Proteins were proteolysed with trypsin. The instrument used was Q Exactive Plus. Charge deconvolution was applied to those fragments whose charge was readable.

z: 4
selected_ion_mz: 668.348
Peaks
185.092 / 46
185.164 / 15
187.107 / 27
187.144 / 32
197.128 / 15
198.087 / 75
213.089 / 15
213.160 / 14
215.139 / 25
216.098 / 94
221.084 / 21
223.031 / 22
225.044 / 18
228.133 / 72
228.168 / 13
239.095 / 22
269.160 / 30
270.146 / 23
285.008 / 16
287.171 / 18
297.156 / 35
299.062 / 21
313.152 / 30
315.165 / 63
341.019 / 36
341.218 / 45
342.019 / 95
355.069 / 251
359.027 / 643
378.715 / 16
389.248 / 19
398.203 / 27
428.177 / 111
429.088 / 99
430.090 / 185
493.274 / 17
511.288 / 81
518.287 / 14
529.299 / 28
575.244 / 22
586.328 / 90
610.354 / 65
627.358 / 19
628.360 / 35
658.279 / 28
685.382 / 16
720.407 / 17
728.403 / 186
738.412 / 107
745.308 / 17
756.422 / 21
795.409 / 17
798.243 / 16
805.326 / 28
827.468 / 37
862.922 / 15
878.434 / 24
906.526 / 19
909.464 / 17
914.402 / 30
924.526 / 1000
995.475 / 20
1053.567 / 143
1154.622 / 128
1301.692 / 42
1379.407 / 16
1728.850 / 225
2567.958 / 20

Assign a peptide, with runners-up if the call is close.
#1 AGSVTLVGAVSPSGADFTEPVTTHTIR (confidence 0.99)

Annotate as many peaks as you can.
924.526 y8 | 1728.850 y16 | 728.403 y6 | 1053.567 y9 | 1154.622 y10 | 428.177 PSGAD internal | 738.412 b9-18 | 216.098 b3 | 511.288 b6-18 | 198.087 b3-18 | 228.133 VGA internal | 610.354 b7-18 | 315.165 b4 | 185.092 SP internal | 341.218 LVGA internal | 1301.692 y11 | 827.468 y7 | 628.360 b7 | 297.156 b4-18 | 187.144 TL-28 internal | 313.152 PSGA internal | 529.299 b6 | 187.107 SV internal | 398.203 b5-18 | 215.139 TL internal | 575.244 PSGADF internal | 756.422 b9 | 627.358 y5 | 389.248 y3 | 906.526 y8-18 | 287.171 a4 | 685.382 b8 | 185.164 LV-28 internal | 197.128 PV internal | 518.287 y9-18^2 | 213.160 LV internal

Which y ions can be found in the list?
y3, y5, y6, y7, y8, y9, y10, y11 and y16.

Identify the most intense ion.
The peak at m/z 924.526 belongs to y8, i.e. the last 8 residues (PVTTHTIR), charge 1+.

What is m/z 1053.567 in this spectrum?
The peak at m/z 1053.567 belongs to y9, i.e. the last 9 residues (EPVTTHTIR), charge 1+.

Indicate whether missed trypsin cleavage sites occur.
None present.